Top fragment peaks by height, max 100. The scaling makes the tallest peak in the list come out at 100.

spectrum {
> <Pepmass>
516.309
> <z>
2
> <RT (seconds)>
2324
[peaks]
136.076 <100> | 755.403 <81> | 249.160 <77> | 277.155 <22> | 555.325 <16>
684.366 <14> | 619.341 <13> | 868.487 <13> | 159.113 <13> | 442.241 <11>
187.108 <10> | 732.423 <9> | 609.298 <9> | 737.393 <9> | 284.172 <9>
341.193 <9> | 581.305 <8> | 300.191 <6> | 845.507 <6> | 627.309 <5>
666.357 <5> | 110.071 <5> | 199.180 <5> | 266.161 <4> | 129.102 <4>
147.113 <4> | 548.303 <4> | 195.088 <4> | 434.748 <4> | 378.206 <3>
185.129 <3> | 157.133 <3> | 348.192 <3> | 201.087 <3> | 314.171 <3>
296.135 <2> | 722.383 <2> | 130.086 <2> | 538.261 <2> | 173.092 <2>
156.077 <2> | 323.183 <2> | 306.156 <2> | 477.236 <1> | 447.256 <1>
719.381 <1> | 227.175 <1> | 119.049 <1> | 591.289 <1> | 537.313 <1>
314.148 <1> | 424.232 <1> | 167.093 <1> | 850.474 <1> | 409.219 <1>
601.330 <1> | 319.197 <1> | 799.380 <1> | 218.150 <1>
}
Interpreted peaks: 129.102 -> y1-H2O+, 130.086 -> y1-NH3+, 147.113 -> y1+, 159.113 -> a2+, 187.108 -> b2+, 218.150 -> y2+, 300.191 -> b3+, 319.197 -> y3+, 447.256 -> y5+, 548.303 -> y6+, 601.330 -> y7-H2O+, 619.341 -> y7+, 732.423 -> y8+, 845.507 -> y9+
Rank 1: SVIIATGATAK, good, 90%
PTMs: none
Intensity explained: 14%
Cleavages seen: 8 of 10
Protein: Thioredoxin reductase (EHI_155440, C4LW95)
Protein positions: 112-122
Neutral mass: 1030.603 Da
Order taken from the database: S1-V2, G7-A8
Further peaks fit a co-eluting peptide: YLAELTGHK/2 at m/z 516.28, with 277.155 -> b2+, 284.172 -> y2+, 341.193 -> y3+, 348.192 -> b3+, 442.241 -> y4+, 477.236 -> b4+, 555.325 -> y5+, 684.366 -> y6+, 755.403 -> y7+, 868.487 -> y8+

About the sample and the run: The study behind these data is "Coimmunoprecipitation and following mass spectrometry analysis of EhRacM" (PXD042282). Species: Entamoeba histolytica HM-1:IMSS. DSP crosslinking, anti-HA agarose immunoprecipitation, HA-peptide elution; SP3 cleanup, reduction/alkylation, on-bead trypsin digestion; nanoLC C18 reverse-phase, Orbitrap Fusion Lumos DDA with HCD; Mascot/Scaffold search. Conditions of this sample: strain: HM-1:IMSS; material: trophozoites; genotype: empty vector (pEhEx-HA mock); treatment: DSP crosslinking; medium: BIS medium; extract: anti-HA co-immunoprecipitation eluate. Enzyme used for proteolysis: trypsin. Instrument for these spectra: Orbitrap Fusion Lumos.